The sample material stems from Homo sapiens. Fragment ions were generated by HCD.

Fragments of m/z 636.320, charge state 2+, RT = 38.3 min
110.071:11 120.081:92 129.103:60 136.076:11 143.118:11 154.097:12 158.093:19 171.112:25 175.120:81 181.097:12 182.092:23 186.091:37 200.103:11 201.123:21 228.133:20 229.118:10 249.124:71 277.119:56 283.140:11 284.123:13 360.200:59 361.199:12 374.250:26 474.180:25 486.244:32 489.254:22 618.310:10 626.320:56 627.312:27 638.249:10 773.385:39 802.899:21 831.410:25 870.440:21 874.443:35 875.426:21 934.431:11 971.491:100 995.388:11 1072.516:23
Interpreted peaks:
y1+ +R 175.120
y2+ +W 361.199
y3+ +Q 489.254
y4+ +H 626.320
y5+ +F 773.385
y6+ +T 874.443
y7+ +P 971.491
y7++ 486.244
y8+ +T 1072.516
b2+ +QA 200.103
y1-NH3+ 158.093
b2-H2O+ 182.092
b3-H2O+ 283.140
b3-NH3+ 284.123
prec-H2O++ 627.312
int TF 249.124
H immonium 110.071
F immonium 120.081
Leading candidate: QATPTFHQWR - 99%
Modified residues: none
Monoisotopic mass: 1270.6207 Da
Bonds covered: 8 of 9
Protein's organism: Homo sapiens
Observed mass: 1270.625 Da